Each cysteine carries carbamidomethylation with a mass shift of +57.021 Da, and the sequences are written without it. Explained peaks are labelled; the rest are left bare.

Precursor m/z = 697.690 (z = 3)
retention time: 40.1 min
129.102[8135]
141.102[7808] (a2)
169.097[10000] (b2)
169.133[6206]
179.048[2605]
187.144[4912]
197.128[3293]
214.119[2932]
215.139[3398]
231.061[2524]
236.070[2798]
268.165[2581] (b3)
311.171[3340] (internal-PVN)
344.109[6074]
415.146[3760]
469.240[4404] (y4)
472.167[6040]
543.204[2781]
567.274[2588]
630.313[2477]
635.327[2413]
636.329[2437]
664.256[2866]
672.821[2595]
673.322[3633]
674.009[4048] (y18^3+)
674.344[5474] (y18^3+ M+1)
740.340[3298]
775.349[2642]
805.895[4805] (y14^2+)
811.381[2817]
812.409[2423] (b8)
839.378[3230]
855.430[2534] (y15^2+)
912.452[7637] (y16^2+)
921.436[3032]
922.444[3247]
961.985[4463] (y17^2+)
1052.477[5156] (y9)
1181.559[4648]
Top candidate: APVNVTTEVKSVEMHHEAL 90%
Theoretical neutral mass: 2090.0466 Da; Bond coverage: 8 of 18; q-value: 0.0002; Measured neutral mass: 2090.048 Da; Order not fixed by the main ion series: T6-E8, V9-K10, S11-H15, H16-L19

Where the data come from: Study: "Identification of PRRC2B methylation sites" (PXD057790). Source organism: Homo sapiens. Sample conditions: strain: HEK 293T; extract: chymotrypsin digest. For digestion, chymotrypsin was used. Acquisition: HCD on Q Exactive.